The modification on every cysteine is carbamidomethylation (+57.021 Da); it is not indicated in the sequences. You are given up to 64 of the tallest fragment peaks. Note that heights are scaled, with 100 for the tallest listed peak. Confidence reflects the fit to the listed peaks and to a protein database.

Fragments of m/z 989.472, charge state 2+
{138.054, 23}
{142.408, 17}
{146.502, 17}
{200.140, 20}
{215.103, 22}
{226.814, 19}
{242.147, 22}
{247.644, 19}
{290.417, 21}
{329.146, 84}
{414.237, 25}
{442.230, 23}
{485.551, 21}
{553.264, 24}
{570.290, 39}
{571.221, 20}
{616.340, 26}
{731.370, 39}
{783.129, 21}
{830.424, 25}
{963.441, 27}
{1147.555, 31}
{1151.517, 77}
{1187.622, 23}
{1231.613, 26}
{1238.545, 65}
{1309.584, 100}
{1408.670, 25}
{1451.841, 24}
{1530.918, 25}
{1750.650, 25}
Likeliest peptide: VDNIQVASSTTEANDQGTK - highly likely
Mods: none
Formula: C79H132N24O35
Calculated monoisotopic mass: 1976.9287 Da
Share of listed intensity explained: 50%
Protein: Fimbrin (TRIADDRAFT_59481, B3S5U7)
Order not fixed by the main ion series: V1-D2, S9-T10, T11-K19
Ions assigned:
{138.054, 23} "n/a"
{142.408, 17} "n/a"
{146.502, 17} "n/a"
{200.140, 20} "n/a"
{215.103, 22} "b2"
{226.814, 19} "n/a"
{242.147, 22} "n/a"
{247.644, 19} "n/a"
{290.417, 21} "n/a"
{329.146, 84} "b3"
{414.237, 25} "a4"
{442.230, 23} "b4"
{485.551, 21} "n/a"
{553.264, 24} "b5-NH3"
{570.290, 39} "b5"
{571.221, 20} "n/a"
{616.340, 26} "n/a"
{731.370, 39} "n/a"
{783.129, 21} "n/a"
{830.424, 25} "n/a"
{963.441, 27} "y9"
{1147.555, 31} "n/a"
{1151.517, 77} "y11"
{1187.622, 23} "n/a"
{1231.613, 26} "n/a"
{1238.545, 65} "y12"
{1309.584, 100} "y13"
{1408.670, 25} "n/a"
{1451.841, 24} "n/a"
{1530.918, 25} "n/a"
{1750.650, 25} "n/a"

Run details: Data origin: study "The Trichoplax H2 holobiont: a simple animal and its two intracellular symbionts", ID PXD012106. organism=Trichoplax sp. H2. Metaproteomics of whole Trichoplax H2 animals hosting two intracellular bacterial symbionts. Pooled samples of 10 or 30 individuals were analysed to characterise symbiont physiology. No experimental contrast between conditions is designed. The sample: material: whole animals. Cleaved with trypsin. Peptides were fragmented with HCD and the spectra were recorded on Q Exactive.